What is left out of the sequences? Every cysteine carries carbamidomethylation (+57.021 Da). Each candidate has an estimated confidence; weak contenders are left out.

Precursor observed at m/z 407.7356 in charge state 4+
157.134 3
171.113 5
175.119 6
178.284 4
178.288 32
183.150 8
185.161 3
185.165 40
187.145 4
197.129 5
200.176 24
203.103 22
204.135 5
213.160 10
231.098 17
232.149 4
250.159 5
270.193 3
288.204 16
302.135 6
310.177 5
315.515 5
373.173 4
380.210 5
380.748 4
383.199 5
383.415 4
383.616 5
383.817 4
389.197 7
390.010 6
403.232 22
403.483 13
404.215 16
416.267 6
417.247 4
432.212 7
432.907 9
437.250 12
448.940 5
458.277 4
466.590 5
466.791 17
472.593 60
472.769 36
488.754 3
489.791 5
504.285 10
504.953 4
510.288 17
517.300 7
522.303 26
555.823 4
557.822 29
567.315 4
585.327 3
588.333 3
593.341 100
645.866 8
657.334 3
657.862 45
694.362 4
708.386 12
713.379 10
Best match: VLTEAAVAGKRDELR
Confidence: 99%
PTMs: none | Elemental formula: C69H122N22O23 | Precursor error: +4.9 ppm | Explained intensity: 66% | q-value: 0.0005 | Protein: DNA-directed RNA polymerase subunit beta' (rpoC, P0A8T8) | Observed mass: 1626.913 Da
Peak labels:
171.113,AV internal
175.119,y1
185.165,a2
203.103,TE-CO internal
213.160,b2
231.098,TE internal
270.193,y2-H2O
288.204,y2
302.135,TEA internal
315.515,y8^3
373.173,TEAA internal
403.232,precursor-H2O^4
403.483,precursor-NH3^4
417.247,y3
437.250,y7^2
472.593,y13^3
472.769,y8^2
510.288,y14^3
522.303,y9^2
557.822,y10^2
567.315,b6-H2O
585.327,b6
593.341,y11^2
657.862,y12^2
708.386,y13^2

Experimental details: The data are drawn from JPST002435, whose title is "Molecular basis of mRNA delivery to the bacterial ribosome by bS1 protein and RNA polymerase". The biological material was derived from Escherichia coli. Conditions of this sample: fraction: peptide SEC fraction 10. The digest was prepared with trypsin. Fragmentation: HCD; instrument: Orbitrap Fusion Lumos.